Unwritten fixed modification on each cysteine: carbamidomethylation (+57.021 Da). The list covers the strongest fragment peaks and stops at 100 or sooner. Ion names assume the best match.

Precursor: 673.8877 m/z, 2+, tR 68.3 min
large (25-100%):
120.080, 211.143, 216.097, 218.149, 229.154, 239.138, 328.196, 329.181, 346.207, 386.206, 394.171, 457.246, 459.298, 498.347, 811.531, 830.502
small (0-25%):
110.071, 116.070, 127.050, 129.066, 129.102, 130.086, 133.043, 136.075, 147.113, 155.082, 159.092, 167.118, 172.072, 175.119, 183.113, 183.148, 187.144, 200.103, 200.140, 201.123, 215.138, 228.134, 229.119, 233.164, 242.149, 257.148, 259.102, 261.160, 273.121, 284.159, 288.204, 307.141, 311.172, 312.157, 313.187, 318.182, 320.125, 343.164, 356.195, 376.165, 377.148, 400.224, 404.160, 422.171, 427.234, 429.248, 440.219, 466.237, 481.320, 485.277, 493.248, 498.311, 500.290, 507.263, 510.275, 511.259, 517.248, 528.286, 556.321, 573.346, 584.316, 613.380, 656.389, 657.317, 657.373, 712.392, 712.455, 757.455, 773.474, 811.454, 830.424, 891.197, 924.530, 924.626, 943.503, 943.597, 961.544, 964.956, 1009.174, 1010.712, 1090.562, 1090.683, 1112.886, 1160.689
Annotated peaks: 147.113 y1; 218.149 y2; 346.207 y3; 459.298 y4; 257.148 b2; 129.102 y1-H2O; 130.086 y1-NH3; 200.140 y2-H2O; 201.123 y2-NH3; 328.196 y3-H2O; 329.181 y3-NH3; 239.138 b2-H2O; 386.206 b3-H2O; 116.070 a1; 229.154 a2; 313.187 int. LQA; 318.182 int. FLG; 356.195 int. NLQ; 120.080 imm. F
Proposed sequence: [Acetyl]-TLFLGVTNLQAK (0.99)
Modifications: acetylation on the N-terminus; Chemical formula: C62H103N15O18; Monoisotopic mass: 1345.7606 Da; Source protein: Collagen alpha-1(XIV) chain (COL14A1, Q05707); Protein positions: 917-928; Species: Homo sapiens; Order taken from the database: T1-L2, F3-N8

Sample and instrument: Sample from Homo sapiens. Proteolysis was carried out with trypsin. The fragmentation method was HCD.